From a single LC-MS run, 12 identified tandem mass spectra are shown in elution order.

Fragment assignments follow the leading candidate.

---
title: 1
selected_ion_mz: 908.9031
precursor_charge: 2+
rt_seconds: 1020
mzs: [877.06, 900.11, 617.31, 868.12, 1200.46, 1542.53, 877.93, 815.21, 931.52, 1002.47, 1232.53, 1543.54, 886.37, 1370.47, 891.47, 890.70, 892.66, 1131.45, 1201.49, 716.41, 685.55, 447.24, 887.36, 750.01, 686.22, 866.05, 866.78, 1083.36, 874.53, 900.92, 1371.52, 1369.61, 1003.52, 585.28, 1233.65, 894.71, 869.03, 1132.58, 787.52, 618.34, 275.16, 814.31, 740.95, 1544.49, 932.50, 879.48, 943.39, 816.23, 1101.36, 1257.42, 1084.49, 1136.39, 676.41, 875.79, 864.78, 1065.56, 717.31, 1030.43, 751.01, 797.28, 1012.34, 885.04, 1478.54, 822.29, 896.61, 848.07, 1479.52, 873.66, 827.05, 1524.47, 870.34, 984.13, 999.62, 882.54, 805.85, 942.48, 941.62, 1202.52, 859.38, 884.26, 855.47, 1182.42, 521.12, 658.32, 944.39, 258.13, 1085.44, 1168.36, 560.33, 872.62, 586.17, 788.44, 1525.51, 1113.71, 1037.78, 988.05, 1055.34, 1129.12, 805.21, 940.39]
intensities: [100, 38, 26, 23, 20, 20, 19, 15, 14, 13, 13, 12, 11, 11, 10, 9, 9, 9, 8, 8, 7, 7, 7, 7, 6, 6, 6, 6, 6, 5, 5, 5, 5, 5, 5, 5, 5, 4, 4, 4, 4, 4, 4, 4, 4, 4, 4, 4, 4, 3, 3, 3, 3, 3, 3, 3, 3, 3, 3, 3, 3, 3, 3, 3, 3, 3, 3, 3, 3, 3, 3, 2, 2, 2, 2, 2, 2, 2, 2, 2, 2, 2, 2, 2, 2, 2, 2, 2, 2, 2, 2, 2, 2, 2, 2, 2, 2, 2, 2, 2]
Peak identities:
y2: 275.16
y4: 447.24
y5: 560.33
y6: 617.31
y7: 716.41
y8: 787.52
y9: 874.53
y10: 931.52
y11: 1002.47
y12: 1131.45
y13: 1232.53
y14: 1369.61
y16++: 814.31
b4: 585.28
b5: 686.22
b6: 815.21
b7: 886.37
b8: 943.39
b9: 1030.43
b10: 1101.36
b11: 1200.46
b12: 1257.42
b13: 1370.47
b15: 1542.53
y2-NH3: 258.13
b6-H2O: 797.28
b9-H2O: 1012.34
b10-H2O: 1083.36
b11-H2O: 1182.42
a5: 658.32
p-H2O++: 900.11
b4 isotope: 586.17
y6 isotope: 618.34
y7 isotope: 717.31
y8 isotope: 788.44
b6 isotope: 816.23
b7 isotope: 887.36
y10 isotope: 932.50
b8 isotope: 944.39
y11 isotope: 1003.52
b10-H2O isotope: 1084.49
y12 isotope: 1132.58
b11 isotope: 1201.49
y13 isotope: 1233.65
b13 isotope: 1371.52
b15 isotope: 1543.54
Assignment: (ac)-M(ox)EEHTEAGSAVGLGDQK
Certainty: confident
PTMs: acetylation on the N-terminus and oxidation on M1
Matched intensity: 52%
Backbone bonds with an ion: 13 of 16
Protein: Sodium/glucose cotransporter 2 (SLC5A2, F6S4E1)
Organism: Equus caballus

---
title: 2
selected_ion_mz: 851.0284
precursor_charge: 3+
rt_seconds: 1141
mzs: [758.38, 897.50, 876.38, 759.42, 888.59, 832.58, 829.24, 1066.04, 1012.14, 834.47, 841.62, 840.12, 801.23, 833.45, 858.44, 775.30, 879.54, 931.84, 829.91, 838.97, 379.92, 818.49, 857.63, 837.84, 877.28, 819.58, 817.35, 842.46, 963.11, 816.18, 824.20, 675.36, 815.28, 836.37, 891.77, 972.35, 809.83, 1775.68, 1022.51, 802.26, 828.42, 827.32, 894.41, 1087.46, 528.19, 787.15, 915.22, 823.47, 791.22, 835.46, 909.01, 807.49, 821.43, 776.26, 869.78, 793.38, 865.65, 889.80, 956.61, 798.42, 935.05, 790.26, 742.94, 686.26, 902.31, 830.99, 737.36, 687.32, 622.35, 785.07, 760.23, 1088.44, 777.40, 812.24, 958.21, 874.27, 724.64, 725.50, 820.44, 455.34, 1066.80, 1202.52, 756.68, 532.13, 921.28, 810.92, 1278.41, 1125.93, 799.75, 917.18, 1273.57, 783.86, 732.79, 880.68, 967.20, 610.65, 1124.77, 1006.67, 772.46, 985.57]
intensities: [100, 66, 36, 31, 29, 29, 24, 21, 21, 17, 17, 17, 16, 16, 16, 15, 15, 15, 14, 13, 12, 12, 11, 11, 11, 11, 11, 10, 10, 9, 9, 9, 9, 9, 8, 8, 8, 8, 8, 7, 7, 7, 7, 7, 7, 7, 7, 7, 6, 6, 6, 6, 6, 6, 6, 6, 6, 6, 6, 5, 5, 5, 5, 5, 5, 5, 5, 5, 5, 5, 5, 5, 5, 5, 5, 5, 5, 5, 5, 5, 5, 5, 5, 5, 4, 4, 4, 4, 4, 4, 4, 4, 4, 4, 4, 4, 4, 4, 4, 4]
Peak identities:
y4: 532.13
y6: 758.38
y6++: 379.92
y7: 857.63
y8: 972.35
y9: 1087.46
y10: 1202.52
y11: 1273.57
y15++: 829.24
b7: 793.38
b8: 894.41
b12: 1278.41
b13++: 675.36
b14++: 732.79
b17++: 897.50
b7-H2O: 775.30
b8-H2O: 876.38
b16-H2O++: 838.97
b17-H2O: 1775.68
b17-H2O++: 888.59
b20-H2O++: 1066.04
y6 isotope: 759.42
b8-H2O isotope: 877.28
Assignment: EPQTHAETPDGDADDDVPEEVER
Certainty: fairly confident
PTMs: none
Matched intensity: 42%
Backbone bonds with an ion: 9 of 22
Protein: Tubulin-specific chaperone D (TBCD, A0A9L0T322)
Organism: Equus caballus

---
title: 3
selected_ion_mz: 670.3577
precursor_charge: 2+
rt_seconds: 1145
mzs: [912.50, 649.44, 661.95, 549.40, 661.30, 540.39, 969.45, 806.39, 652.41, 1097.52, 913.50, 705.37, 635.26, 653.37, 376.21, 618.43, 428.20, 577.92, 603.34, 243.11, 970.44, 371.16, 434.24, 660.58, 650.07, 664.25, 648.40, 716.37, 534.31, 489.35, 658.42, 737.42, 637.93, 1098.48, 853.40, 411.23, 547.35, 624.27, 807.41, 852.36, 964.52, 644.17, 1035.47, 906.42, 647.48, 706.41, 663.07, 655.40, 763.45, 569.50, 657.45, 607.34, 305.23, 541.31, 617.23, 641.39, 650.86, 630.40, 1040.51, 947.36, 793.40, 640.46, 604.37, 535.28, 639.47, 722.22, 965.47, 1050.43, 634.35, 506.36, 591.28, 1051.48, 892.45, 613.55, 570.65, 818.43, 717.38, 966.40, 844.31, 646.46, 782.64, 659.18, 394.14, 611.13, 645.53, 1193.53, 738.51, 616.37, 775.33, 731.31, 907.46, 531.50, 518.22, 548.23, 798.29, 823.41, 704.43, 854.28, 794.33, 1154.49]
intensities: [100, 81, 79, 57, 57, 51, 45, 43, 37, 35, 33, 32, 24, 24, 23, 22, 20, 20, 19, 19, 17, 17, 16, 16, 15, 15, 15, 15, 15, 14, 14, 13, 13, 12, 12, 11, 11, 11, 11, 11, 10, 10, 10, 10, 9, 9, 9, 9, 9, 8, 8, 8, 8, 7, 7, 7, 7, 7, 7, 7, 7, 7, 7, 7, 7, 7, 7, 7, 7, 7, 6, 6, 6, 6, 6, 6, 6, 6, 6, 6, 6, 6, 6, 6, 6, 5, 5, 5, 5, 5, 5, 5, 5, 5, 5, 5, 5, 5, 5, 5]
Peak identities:
y3: 376.21
y4: 489.35
y5: 603.34
y6: 716.37
y8: 912.50
y9: 1040.51
y10++: 577.92
b4: 428.20
b6: 624.27
b7: 737.42
b9: 964.52
b4-NH3: 411.23
b6-NH3: 607.34
p-H2O++: 661.30
y5 isotope: 604.37
y6 isotope: 717.38
b7 isotope: 738.51
y8 isotope: 913.50
b9 isotope: 965.47
Assignment: GQNQPVLNISNR
Certainty: confident
PTMs: none
Matched intensity: 26%
Backbone bonds with an ion: 7 of 11
Protein: Carbamoyl-phosphate synthase [ammonia], mitochondrial (CPS1, A0A5F5PLR6)
Organism: Equus caballus

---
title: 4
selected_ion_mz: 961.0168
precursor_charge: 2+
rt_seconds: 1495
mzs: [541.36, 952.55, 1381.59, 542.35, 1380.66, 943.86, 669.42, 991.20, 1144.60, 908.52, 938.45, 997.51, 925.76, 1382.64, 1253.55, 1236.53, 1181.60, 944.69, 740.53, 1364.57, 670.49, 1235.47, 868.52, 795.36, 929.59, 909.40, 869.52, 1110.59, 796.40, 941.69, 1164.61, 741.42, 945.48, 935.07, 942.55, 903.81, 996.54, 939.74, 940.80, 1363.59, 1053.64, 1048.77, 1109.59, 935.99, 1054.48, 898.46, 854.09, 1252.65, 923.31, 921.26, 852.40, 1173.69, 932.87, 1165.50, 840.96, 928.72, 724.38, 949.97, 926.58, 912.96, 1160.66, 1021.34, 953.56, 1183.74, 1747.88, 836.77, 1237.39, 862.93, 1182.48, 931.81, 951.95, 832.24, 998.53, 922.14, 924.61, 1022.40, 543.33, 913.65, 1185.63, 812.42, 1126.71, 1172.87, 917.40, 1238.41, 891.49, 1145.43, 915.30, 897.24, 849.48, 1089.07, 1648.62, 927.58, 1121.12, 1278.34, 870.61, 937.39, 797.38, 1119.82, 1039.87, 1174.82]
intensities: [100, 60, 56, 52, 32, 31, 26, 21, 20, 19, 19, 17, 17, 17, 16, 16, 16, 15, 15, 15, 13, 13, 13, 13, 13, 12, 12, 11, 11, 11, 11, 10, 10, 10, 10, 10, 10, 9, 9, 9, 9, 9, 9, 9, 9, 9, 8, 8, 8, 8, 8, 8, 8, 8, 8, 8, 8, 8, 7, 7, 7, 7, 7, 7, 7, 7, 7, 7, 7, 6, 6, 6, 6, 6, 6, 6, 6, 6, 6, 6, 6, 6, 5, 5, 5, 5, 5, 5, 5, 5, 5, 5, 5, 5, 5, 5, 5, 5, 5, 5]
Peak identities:
y5: 541.36
y6: 669.42
y7: 740.53
y8: 868.52
y9: 996.54
y10: 1109.59
b7: 812.42
b9: 1053.64
b10: 1181.60
b11: 1252.65
b12: 1380.66
b6-NH3: 724.38
b7-NH3: 795.36
b8-NH3: 908.52
b10-NH3: 1164.61
b12-NH3: 1363.59
y6 isotope: 670.49
b8-NH3 isotope: 909.40
b10-NH3 isotope: 1165.50
b10 isotope: 1182.48
Assignment: QLQDQQALQQAQPGLVR
Certainty: confident
PTMs: none
Matched intensity: 29%
Backbone bonds with an ion: 6 of 16
Protein: Huntingtin-interacting protein 1-related protein (HIP1R, A0A5F5Q0P5)
Organism: Equus caballus

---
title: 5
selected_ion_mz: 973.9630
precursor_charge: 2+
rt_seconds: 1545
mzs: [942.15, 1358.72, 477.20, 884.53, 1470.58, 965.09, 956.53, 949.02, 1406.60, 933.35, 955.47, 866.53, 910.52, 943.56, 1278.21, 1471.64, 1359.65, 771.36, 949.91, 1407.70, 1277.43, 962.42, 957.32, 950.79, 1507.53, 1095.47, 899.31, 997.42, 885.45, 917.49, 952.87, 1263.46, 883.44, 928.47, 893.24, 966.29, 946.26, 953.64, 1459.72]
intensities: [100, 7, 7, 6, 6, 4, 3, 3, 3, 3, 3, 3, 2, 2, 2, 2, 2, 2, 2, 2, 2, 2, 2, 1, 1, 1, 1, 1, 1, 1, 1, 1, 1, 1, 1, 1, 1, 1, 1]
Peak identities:
y4: 477.20
b12: 1470.58
p-H2O++: 965.09
b12 isotope: 1471.64
Assignment: LIGRPWNEEM(ox)LDAAC(cam)R
Certainty: fairly confident
PTMs: oxidation on M10 and carbamidomethylation on C15
Matched intensity: 10%
Backbone bonds with an ion: 1 of 15

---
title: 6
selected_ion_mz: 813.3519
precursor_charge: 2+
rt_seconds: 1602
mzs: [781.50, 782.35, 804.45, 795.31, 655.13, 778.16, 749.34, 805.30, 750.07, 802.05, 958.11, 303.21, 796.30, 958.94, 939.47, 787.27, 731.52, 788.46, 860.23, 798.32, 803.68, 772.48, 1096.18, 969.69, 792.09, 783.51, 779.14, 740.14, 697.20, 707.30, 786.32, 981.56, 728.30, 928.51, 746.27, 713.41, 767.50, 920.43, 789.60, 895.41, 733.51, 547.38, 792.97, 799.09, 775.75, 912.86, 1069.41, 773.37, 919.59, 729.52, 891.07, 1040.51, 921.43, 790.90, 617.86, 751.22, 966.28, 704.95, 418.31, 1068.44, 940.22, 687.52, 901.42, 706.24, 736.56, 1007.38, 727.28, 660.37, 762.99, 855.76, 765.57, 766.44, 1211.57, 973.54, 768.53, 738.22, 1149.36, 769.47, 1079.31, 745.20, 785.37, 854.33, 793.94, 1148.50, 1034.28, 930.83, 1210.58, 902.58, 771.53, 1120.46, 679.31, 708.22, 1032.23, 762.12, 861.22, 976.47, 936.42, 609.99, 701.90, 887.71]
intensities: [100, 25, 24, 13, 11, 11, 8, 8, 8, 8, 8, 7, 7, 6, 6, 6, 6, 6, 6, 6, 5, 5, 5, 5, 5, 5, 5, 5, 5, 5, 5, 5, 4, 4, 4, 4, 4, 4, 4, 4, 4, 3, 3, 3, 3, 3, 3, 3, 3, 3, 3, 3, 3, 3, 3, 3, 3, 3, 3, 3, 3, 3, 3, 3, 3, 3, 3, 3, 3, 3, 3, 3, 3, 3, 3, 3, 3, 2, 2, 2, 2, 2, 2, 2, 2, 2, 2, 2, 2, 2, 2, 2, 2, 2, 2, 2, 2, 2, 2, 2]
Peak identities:
y2: 303.21
y3: 418.31
y4: 547.38
y5: 660.37
b7: 895.41
b8: 966.28
y6-H2O: 713.41
p-H2O++: 804.45
Assignment: (pyro)-QM(ox)SC(cam)LM(ox)EALEDKR
Certainty: fairly confident
PTMs: cyclisation to pyroglutamate on the N-terminus, oxidation on M2, carbamidomethylation on C4 and oxidation on M6
Matched intensity: 9%
Backbone bonds with an ion: 5 of 12

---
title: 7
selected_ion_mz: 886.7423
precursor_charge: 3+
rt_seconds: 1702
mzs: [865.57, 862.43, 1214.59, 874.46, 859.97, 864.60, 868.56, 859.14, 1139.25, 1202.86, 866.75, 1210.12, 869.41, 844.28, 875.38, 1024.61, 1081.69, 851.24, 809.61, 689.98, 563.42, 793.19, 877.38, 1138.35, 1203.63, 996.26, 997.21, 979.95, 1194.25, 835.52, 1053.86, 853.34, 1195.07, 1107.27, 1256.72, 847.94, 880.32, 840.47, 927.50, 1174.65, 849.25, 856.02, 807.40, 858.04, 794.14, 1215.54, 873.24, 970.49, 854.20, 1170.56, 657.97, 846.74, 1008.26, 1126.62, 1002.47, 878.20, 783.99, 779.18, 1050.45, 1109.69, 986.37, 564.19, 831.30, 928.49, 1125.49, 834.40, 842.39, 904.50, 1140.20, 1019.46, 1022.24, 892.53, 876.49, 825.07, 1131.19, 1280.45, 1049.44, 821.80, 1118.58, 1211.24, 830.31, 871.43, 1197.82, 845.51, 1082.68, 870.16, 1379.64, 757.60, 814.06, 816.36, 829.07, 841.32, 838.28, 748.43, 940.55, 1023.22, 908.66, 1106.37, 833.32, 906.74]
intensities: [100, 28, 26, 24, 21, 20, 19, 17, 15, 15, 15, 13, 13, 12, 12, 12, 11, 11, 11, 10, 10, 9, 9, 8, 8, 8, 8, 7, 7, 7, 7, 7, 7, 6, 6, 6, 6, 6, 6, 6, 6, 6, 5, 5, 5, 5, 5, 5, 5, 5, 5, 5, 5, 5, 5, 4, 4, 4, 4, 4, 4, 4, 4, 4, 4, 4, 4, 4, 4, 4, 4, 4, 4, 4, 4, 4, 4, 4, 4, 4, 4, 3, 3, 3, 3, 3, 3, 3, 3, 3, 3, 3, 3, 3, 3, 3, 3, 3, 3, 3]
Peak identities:
y7: 877.38
y12++: 689.98
y20++: 1081.69
y19++ or y8: 1024.61
y7 isotope: 878.20
Assignment: M(ox)YSVNGHAFGSLPGLSM(ox)C(cam)AEDRVK
Certainty: fairly confident
PTMs: oxidation on M1, oxidation on M17 and carbamidomethylation on C18
Matched intensity: 6%
Backbone bonds with an ion: 3 of 23
Protein: Ceruloplasmin (CP, F6PQ46)
Organism: Equus caballus

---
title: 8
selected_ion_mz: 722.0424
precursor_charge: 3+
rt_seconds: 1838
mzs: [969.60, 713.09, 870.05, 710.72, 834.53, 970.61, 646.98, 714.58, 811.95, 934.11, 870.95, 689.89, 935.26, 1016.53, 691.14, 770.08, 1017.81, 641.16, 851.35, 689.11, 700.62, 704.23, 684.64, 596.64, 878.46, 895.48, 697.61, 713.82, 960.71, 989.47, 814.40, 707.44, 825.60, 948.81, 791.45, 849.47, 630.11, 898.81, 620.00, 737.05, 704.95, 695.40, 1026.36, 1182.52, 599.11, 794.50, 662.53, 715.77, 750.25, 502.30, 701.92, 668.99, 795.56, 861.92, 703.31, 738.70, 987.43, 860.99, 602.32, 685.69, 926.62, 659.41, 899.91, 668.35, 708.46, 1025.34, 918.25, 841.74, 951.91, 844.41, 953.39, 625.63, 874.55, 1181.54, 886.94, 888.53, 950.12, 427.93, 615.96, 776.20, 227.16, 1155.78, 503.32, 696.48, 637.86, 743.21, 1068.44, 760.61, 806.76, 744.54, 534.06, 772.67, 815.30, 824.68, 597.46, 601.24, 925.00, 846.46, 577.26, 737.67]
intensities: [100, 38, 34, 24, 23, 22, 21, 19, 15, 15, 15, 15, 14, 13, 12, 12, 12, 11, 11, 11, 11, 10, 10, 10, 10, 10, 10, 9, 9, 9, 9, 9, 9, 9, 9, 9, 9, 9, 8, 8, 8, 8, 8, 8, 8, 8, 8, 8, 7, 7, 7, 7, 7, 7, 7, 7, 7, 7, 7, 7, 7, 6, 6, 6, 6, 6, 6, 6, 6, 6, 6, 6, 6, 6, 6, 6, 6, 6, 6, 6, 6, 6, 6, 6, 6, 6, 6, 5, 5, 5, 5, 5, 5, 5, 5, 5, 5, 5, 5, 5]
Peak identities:
y4: 502.30
y5: 601.24
y6: 714.58
y7: 851.35
y14++: 770.08
y16++: 870.05
y17++: 934.11
y18+++: 646.98
y19+++: 684.64
b2: 227.16
y15-H2O++: 825.60
y18-H2O++: 960.71
y15++ or y7-NH3: 834.53
b9 or y18++: 969.60
y6 isotope: 715.77
Assignment: ILAQAETLESADAHLVPEEK
Certainty: confident
PTMs: none
Matched intensity: 29%
Backbone bonds with an ion: 9 of 19
Protein: A-kinase anchoring protein 12 (AKAP12, A0A3Q2H659)
Organism: Equus caballus

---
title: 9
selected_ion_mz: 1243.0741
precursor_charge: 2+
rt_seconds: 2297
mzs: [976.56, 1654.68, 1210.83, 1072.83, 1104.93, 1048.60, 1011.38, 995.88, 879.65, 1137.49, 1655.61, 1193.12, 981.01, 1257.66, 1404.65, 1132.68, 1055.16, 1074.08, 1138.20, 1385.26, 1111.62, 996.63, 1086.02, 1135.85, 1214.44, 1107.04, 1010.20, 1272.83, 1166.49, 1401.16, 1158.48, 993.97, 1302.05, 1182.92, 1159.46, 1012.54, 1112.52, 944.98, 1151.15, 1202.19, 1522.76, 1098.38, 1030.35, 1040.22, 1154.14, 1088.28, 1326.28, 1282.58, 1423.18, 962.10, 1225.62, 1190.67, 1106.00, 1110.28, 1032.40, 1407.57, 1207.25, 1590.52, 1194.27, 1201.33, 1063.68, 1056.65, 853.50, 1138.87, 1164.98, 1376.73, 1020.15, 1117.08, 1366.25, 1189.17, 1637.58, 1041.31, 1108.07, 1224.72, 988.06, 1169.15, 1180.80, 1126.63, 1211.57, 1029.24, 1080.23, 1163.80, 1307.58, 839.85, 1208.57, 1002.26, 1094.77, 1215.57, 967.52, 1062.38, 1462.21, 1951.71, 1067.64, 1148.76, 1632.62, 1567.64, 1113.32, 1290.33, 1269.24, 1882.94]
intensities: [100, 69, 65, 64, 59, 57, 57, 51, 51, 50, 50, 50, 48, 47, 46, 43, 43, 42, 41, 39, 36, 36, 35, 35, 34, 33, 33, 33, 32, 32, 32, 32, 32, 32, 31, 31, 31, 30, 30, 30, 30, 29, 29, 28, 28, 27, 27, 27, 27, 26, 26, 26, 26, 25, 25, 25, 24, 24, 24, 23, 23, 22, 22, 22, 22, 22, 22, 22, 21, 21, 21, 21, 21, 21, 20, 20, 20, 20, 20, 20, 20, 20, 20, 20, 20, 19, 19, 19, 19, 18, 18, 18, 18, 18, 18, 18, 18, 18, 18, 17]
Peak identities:
y7: 853.50
y9: 1011.38
y10: 1158.48
y11: 1257.66
y12: 1404.65
y13: 1567.64
y14: 1654.68
y17: 1951.71
y17++: 976.56
y18++: 1020.15
y19++: 1048.60
y20++: 1104.93
b15: 1632.62
y9 isotope: 1012.54
y14 isotope: 1655.61
Assignment: FELGSPSISYM(ox)VM(ox)GTTNQFSTR
Certainty: confident
PTMs: oxidation on M11 and oxidation on M13
Matched intensity: 21%
Backbone bonds with an ion: 11 of 21
Protein: Endoplasmic reticulum aminopeptidase 1 (ERAP1, A0A9L0QXU6)
Organism: Equus caballus

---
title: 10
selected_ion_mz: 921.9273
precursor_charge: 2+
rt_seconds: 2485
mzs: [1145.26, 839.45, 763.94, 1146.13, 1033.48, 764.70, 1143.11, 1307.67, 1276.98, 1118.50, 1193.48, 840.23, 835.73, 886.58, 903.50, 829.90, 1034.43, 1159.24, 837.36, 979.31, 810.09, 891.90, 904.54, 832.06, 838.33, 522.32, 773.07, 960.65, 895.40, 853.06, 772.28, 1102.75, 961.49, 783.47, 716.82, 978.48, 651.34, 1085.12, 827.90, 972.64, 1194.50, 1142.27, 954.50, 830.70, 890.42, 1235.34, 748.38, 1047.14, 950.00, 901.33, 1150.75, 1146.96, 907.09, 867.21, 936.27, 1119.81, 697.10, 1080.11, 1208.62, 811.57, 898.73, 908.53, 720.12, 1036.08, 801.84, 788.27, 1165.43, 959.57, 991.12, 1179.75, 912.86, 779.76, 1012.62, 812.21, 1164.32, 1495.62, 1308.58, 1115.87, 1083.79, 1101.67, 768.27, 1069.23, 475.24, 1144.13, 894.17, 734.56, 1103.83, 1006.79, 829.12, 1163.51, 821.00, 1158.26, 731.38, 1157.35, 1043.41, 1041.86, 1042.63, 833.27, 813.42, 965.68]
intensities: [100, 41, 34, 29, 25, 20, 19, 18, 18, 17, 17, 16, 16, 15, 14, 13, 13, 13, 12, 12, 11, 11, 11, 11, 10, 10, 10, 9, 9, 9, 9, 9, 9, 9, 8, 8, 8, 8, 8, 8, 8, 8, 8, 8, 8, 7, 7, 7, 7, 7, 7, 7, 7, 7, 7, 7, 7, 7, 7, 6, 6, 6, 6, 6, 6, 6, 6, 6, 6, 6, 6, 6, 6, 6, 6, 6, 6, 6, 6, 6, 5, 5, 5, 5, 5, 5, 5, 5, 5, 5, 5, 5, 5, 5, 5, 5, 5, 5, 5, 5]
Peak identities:
y4: 522.32
y5: 651.34
y6: 837.36
y8: 1033.48
y9: 1193.48
y10: 1307.67
y12: 1495.62
y13++: 829.90
y14++: 886.58
b8-NH3: 890.42
a9: 978.48
y8 isotope: 1034.43
y9 isotope: 1194.50
y10 isotope: 1308.58
Assignment: ALYSTNC(cam)PVWEEAFR
Certainty: fairly confident
PTMs: carbamidomethylation on C7
Matched intensity: 17%
Backbone bonds with an ion: 9 of 14
Protein: Extended synaptotagmin-1 (ESYT1, A0A9L0S221)
Organism: Equus caballus

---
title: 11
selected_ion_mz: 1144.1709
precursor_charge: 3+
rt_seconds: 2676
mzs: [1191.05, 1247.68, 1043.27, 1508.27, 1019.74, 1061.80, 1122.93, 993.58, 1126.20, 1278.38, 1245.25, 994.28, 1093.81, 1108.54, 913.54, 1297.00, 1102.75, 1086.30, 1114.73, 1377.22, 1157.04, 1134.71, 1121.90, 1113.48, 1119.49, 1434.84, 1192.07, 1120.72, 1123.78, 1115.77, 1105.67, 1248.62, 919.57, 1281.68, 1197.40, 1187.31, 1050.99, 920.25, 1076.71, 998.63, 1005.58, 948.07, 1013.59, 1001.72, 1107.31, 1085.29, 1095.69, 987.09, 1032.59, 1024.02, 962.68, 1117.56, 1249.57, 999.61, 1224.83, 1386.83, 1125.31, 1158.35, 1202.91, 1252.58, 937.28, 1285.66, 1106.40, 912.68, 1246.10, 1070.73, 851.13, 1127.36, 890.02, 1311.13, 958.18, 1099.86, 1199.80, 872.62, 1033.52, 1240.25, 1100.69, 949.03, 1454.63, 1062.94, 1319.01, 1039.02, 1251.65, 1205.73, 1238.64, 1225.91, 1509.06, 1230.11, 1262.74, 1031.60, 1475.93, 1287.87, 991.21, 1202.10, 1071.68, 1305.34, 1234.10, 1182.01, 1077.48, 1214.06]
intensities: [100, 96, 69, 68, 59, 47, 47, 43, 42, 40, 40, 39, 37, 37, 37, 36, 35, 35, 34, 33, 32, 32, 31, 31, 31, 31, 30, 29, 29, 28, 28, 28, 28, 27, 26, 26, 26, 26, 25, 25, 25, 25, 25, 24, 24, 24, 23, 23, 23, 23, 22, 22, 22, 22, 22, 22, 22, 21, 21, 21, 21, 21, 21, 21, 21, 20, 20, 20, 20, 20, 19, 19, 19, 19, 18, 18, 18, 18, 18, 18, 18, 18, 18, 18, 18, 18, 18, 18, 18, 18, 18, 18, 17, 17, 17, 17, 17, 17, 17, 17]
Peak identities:
y16++: 962.68
y17++: 991.21
y18++: 1019.74
y20++: 1134.71
y21++: 1191.05
y22++: 1247.68
y23++: 1297.00
y24++: 1377.22
y25++: 1434.84
y26++: 1508.27
b8: 937.28
b11: 1278.38
Assignment: NSDVM(ox)DC(cam)VILDDGGFLLM(ox)ANHDDYTNQIGR
Certainty: fairly confident
PTMs: oxidation on M5, carbamidomethylation on C7 and oxidation on M18
Matched intensity: 20%
Backbone bonds with an ion: 11 of 29
Protein: Calcium voltage-gated channel auxiliary subunit alpha2delta 1 (CACNA2D1, A0A3Q2H0H3)
Organism: Equus caballus

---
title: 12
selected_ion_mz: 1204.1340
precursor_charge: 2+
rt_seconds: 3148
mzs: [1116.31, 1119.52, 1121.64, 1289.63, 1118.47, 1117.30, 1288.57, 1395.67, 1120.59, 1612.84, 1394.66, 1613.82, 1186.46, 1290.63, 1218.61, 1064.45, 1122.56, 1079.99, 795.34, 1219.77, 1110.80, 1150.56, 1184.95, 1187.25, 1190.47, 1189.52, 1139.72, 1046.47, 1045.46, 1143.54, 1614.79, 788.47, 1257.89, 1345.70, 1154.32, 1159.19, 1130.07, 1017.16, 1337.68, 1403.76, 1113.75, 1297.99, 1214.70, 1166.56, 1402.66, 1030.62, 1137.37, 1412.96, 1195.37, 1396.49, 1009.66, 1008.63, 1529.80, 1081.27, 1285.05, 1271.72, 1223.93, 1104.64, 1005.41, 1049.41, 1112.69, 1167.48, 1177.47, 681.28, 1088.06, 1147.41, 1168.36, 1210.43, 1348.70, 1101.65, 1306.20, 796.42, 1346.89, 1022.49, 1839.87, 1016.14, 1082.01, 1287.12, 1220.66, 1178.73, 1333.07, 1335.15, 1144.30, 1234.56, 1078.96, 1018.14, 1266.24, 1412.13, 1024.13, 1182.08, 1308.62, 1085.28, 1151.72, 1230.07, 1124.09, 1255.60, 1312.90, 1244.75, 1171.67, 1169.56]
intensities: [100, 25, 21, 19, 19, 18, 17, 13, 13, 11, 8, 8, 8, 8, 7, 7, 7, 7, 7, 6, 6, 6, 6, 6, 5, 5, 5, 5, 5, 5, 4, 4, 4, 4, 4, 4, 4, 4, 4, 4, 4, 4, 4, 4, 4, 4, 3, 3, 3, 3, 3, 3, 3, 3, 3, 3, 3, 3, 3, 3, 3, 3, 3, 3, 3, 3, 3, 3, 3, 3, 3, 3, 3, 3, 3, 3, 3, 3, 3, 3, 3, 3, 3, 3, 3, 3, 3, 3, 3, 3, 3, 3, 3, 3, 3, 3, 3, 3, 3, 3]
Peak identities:
y7: 788.47
y10: 1119.52
y11: 1218.61
y12: 1289.63
y13: 1402.66
y15: 1612.84
b6: 681.28
b7: 795.34
b9: 1005.41
b10: 1118.47
b11: 1189.52
b12: 1288.57
b13: 1345.70
y9-NH3: 1045.46
b7 isotope: 796.42
y10 isotope: 1120.59
y11 isotope: 1219.77
y12 isotope: 1290.63
b13 isotope: 1346.89
y13 isotope: 1403.76
y15 isotope: 1613.82
Assignment: HLDSDLNPLLAVGNC(cam)TLNLLSK
Certainty: confident
PTMs: carbamidomethylation on C15
Matched intensity: 29%
Backbone bonds with an ion: 8 of 21

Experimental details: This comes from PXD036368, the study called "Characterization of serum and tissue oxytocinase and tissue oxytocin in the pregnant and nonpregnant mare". The sample is from Equus caballus. Protein cleavage by trypsin. Instrument = Orbitrap Fusion. Fragment tolerance: 0.5 m/z.